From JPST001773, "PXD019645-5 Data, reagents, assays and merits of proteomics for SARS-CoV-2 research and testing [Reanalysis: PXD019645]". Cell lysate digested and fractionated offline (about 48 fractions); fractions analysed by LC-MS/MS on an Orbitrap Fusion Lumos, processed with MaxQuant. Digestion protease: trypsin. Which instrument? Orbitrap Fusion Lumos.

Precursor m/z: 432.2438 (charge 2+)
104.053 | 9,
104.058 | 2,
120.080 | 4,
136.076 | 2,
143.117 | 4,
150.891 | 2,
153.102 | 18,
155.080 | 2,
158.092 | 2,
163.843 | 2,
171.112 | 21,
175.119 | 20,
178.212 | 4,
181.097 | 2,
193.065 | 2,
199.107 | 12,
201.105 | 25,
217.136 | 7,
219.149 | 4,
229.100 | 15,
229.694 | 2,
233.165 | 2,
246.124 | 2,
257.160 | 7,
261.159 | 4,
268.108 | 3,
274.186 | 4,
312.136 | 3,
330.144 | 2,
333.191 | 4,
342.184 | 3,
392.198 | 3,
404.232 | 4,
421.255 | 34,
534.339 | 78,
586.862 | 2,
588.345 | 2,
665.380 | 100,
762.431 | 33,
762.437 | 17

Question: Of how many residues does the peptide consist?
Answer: Peptide length = 7 residues.

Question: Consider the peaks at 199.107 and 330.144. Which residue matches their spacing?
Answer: The gap amounts to 131.037; the matching residue is methionine (M) at residue mass 131.040.

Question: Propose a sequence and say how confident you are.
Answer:
#1 TPMLFVR | 99%

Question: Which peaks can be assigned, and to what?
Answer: 175.119 is y1 +R, 274.186 is y2 +V, 421.255 is y3 +F, 534.339 is y4 +L, 665.380 is y5 +M, 333.191 is y5^2, 762.431 is y6 +P, 199.107 is b2 +TP, 330.144 is b3 +M, 158.092 is y1-NH3, 257.160 is y2-NH3, 404.232 is y3-NH3, 181.097 is b2-H2O, 312.136 is b3-H2O, 171.112 is a2, 201.105 is PM-CO internal, 229.100 is PM internal, 233.165 is LF-CO internal, 261.159 is LF internal, 342.184 is PML internal, 392.198 is MLF internal, 104.053 is imm(M), 120.080 is imm(F)

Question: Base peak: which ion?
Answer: m/z 665.380 is identified as y5, representing the last 5 residues (MLFVR), charge 1+.

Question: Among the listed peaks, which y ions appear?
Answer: y1, y2, y3, y4, y5 and y6.

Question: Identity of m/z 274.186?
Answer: That's y2 at m/z 274.186, in other words the last 2 residues (VR), charge 1+.

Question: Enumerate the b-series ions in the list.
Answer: b2 and b3.